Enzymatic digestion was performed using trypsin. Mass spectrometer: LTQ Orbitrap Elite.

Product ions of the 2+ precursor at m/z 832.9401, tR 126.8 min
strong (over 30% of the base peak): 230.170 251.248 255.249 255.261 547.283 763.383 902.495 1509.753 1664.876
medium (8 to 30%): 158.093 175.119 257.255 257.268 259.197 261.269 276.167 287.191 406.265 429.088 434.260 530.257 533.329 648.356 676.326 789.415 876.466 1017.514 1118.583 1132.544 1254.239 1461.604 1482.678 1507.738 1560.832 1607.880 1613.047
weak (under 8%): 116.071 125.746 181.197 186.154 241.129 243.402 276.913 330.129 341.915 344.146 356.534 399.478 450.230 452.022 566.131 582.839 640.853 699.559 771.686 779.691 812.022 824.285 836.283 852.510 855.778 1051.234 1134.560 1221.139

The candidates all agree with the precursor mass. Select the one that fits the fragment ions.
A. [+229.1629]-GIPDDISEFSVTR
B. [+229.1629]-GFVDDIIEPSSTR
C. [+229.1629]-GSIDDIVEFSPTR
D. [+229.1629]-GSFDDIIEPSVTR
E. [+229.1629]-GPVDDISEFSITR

[+229.1629]-GFVDDIIEPSSTR, listed as B.

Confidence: firm
Assignments: 763.383: b5 | 547.283: y5 | 1664.876: parent | 902.495: y8 | 230.170: cleaved tag | 876.466: b6 | 175.119: y1 | 287.191: b1 | 648.356: b4 | 530.257: y5-NH3 | 1017.514: y9 | 406.265: a2 | 434.260: b2 | 1132.544: y10 | 259.197: a1 | 789.415: y7 | 1118.583: b8 | 676.326: y6 | 158.093: y1-NH3 | 533.329: b3 | 276.167: y2 | 330.129: int VDD | 450.230: y4 | 344.146: int DDI